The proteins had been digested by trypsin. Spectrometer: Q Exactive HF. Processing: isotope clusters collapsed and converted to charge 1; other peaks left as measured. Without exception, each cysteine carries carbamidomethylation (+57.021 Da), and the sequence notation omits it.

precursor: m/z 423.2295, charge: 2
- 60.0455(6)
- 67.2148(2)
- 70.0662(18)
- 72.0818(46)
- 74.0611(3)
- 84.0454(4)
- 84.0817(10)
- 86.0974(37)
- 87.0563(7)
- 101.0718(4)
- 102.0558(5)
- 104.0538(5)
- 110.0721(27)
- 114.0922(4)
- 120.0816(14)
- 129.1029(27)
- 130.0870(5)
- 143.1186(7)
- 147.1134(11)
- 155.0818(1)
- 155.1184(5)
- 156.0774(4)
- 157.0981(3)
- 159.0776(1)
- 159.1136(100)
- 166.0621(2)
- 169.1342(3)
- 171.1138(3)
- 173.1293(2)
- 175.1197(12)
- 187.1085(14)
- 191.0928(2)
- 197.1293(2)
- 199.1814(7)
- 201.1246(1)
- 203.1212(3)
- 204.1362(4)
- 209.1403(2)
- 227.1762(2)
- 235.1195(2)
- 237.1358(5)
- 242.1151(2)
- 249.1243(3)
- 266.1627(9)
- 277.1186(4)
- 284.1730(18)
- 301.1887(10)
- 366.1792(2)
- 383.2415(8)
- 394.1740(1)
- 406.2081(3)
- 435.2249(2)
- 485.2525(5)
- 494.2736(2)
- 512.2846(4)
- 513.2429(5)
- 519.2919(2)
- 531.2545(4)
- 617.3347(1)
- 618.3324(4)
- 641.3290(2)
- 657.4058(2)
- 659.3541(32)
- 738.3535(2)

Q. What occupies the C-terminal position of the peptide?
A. K, lysine.

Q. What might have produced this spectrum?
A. SVFEVHK
Match confidence: 0.99
Other candidates: none close

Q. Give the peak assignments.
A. a1 = 60.0455, imm(V) = 72.0818, imm(E-H2O) = 84.0454, imm(K-NH3) = 84.0817, imm(E) = 102.0558, imm(H) = 110.0721, imm(F) = 120.0816, y1-H2O = 129.1029, y1-NH3 = 130.0870, y1 = 147.1134, a2 = 159.1136, b2 = 187.1085, internal-VH-CO = 209.1403, internal-VH = 237.1358, internal-FE-CO = 249.1243, y2-H2O = 266.1627, internal-FE = 277.1186, y2 = 284.1730, internal-EVH = 366.1792, y3 = 383.2415, y4-H2O = 494.2736, y4 = 512.2846, y5 = 659.3541

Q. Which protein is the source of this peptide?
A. Ectoine hydroxylase (SRIMR7_31765, A0ABY3Z8V4), residues 97 to 103 (shared; other genes: 1).

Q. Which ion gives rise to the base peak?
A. m/z 159.1136 is assigned as a2, that is, the first 2 residues (SV), charge 1+, minus CO.

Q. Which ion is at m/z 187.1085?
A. The signal at m/z 187.1085 is annotated b2: the first 2 residues (SV), charge 1+.